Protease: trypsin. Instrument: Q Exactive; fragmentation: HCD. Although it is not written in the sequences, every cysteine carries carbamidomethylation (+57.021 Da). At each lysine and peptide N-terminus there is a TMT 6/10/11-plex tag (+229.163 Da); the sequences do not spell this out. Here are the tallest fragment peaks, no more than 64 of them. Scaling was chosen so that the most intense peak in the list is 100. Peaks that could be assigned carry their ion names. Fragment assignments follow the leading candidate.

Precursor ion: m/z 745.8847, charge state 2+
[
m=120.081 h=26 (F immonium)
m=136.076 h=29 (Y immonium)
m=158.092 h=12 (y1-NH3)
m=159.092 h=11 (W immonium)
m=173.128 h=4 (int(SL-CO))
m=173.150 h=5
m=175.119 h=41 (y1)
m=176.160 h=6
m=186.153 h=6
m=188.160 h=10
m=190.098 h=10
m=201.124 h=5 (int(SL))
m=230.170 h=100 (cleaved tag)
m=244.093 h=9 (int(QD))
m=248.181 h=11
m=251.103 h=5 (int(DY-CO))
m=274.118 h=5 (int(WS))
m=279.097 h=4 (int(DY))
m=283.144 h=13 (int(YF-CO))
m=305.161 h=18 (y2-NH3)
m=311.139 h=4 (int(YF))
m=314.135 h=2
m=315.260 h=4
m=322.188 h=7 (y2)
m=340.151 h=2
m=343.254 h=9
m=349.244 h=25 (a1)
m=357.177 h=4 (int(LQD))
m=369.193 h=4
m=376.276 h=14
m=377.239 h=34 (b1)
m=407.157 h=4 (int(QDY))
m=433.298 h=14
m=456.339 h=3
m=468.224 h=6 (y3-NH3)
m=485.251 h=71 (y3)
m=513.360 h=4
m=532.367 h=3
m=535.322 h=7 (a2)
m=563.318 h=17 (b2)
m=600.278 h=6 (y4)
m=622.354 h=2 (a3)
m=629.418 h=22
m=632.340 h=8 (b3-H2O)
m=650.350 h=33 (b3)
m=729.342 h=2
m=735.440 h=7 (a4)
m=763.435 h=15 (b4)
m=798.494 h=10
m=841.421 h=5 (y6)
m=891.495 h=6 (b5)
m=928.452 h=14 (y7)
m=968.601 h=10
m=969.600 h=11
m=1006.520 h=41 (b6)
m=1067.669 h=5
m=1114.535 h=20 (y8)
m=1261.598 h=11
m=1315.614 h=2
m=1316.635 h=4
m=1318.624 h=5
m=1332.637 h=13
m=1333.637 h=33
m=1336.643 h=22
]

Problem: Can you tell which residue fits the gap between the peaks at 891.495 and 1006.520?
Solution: Measured gap 115.025 versus residue mass 115.027: a match to aspartate (D).

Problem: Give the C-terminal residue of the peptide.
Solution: The residue is arginine (R).

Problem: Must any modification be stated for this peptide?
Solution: No modifications to list.

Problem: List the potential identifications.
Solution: FWSLQDYFR
Assignment confidence: secure, 99%

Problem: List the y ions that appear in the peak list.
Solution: y1, y2, y3, y4, y6, y7 and y8.

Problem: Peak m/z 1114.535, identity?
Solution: The annotation at m/z 1114.535 is y8, which stands for the last 8 residues (WSLQDYFR), charge 1+.

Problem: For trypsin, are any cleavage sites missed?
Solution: It has none.

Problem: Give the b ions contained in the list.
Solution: b1, b2, b3, b4, b5 and b6.